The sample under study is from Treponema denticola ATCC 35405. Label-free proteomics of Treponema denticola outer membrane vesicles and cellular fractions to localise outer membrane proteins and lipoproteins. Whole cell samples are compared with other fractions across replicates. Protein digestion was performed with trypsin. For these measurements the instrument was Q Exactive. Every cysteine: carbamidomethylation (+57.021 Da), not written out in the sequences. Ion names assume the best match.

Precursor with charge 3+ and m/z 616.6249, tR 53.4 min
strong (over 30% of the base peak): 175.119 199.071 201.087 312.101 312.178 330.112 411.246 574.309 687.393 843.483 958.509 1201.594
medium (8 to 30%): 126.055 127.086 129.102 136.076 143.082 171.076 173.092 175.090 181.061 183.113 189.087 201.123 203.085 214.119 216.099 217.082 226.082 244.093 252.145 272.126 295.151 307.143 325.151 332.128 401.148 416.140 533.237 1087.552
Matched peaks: 175.119 -> y1 +R | 312.178 -> y2 +H | 411.246 -> y3 +V | 574.309 -> y4 +Y | 687.393 -> y5 +I | 843.483 -> y7 +GV | 958.509 -> y8 +D | 1087.552 -> y9 +E | 1201.594 -> y10 +N | 217.082 -> b2 +ES | 295.151 -> y2-NH3 | 199.071 -> b2-H2O | 330.112 -> b3-H2O | 401.148 -> b4-H2O | 189.087 -> a2 | 173.092 -> int. AE-CO | 175.090 -> int. MA-CO | 201.087 -> int. AE | 203.085 -> int. MA | 214.119 -> int. VN | 216.099 -> int. NE-CO | 226.082 -> int. NE-H2O | 244.093 -> int. NE | 272.126 -> int. DGV | 332.128 -> int. MAE | 416.140 -> int. NEDG | 136.076 -> imm Y
Proposed sequence: ESMAEVNEDGVIYVHR
Conf.: 99%
Mods: none | Elemental formula: C78H122N22O28S | Theoretical neutral mass: 1846.8520 Da | Precursor mass error: +0.5 ppm | Share of listed intensity explained: 79% | From protein: Lipoprotein (TDE_2390, Q73JM7) | Residues: 50-65